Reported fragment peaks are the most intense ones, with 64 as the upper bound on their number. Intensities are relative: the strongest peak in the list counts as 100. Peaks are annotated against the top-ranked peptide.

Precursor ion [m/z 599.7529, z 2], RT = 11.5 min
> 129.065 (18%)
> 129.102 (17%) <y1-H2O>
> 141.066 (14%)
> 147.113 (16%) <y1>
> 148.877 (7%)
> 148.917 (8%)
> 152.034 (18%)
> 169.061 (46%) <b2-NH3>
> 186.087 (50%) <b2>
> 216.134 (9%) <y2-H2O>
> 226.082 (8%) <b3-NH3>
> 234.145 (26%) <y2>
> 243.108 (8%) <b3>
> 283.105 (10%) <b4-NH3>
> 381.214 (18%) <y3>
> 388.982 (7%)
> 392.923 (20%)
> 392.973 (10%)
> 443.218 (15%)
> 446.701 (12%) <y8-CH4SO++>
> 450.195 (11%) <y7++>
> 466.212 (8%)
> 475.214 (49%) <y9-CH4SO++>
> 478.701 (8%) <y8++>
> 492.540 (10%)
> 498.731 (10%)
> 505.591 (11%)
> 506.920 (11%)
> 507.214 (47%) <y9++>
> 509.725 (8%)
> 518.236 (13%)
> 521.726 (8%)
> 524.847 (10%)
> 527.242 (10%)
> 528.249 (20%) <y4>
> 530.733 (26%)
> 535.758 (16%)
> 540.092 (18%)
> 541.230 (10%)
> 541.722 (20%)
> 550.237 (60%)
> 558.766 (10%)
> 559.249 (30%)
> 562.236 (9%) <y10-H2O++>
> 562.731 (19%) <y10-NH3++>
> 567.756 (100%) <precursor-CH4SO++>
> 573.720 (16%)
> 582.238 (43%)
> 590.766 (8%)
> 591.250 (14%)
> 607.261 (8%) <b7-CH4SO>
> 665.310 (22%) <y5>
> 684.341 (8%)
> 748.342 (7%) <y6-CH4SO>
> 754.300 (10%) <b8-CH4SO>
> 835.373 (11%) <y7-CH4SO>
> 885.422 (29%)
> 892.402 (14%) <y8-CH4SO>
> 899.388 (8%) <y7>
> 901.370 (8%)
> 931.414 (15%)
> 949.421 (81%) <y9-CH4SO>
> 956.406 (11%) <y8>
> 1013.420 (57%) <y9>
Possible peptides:
#1 GQGGSM[+15.9949]HM[+15.9949]FSK: high
Elemental formula: C48H75N15O17S2

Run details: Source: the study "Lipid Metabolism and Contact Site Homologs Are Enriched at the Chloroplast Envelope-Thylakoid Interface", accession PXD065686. Organism(s): Lathyrus oleraceus. Sample details: material: chloroplast membrane fraction; extract: sucrose gradient membrane fraction, in-gel tryptic digest. The proteins were cleaved with trypsin. Acquisition was done on Orbitrap Eclipse.